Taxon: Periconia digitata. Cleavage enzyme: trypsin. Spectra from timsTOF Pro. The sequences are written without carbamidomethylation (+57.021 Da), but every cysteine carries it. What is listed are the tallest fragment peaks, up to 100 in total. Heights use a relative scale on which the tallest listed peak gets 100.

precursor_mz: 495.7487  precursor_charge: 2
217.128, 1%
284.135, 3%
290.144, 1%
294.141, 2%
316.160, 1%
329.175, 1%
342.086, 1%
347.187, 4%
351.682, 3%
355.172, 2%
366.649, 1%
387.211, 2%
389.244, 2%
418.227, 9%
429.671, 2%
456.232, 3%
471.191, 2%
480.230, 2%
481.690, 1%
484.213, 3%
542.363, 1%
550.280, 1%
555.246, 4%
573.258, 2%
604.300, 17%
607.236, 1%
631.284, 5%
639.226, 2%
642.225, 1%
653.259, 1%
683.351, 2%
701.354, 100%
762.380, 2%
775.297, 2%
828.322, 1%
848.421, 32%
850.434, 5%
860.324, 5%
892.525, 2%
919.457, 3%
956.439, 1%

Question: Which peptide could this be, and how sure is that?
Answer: AAFPWAEAK (prob. 0.99)

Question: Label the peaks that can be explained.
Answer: {"y3": 347.187, "y4": 418.227, "y5": 604.300, "y6": 701.354, "y7": 848.421, "y8": 919.457, "b3": 290.144, "y3-H2O": 329.175, "y5-NH3++": 294.141, "y6-H2O": 683.351, "internal PW": 284.135, "internal AFP": 316.160, "internal PWA": 355.172, "internal PWAE": 484.213, "internal PWAEA": 555.246}